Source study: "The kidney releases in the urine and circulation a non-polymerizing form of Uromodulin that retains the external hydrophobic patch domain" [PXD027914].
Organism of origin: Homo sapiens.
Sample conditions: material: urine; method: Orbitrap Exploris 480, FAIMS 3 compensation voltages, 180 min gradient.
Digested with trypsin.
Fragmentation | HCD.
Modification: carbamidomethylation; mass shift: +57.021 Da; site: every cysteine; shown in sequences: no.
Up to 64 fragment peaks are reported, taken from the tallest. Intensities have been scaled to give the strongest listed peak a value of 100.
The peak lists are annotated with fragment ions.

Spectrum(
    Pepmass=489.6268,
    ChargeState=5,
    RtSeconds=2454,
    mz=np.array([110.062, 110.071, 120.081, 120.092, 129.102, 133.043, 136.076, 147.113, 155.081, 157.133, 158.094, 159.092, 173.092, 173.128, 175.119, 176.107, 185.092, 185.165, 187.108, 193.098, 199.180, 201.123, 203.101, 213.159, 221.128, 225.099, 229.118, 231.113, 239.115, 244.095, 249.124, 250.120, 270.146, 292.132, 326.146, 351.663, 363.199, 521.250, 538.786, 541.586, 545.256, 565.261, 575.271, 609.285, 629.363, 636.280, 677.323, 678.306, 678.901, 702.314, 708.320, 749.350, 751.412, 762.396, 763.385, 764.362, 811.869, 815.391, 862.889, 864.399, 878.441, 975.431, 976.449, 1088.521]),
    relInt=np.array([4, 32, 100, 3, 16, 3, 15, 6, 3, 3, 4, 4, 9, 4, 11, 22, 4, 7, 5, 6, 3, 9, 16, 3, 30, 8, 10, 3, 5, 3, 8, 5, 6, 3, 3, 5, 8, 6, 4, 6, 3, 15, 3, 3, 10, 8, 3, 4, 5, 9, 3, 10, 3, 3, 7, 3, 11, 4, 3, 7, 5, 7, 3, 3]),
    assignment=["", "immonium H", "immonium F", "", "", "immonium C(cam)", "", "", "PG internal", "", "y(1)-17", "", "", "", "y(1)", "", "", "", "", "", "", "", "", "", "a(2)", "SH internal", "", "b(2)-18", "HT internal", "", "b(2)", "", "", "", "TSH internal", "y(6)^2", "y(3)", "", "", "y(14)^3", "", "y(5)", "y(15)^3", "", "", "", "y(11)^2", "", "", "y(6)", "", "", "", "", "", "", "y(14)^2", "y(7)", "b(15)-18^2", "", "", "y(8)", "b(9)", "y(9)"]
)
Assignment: FTFTSHTPGDHQICLHSN[Deamidated]STR
How sure: 0.98
Elemental formula: C104H154N32O35S
Calculated monoisotopic mass: 2443.0975 Da
Error: +0.0 ppm
Intensity explained: 53%
Cleavages seen: 12 of 20
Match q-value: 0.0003
Source protein: Transmembrane emp24 domain-containing protein 4 (TMED4, Q7Z7H5)
Position in protein: 100-120
Organism: Homo sapiens
Stretches of unproven order: F1-T2, F3-H6, P8-G9, H11-Q12, S17-N18, S19-T20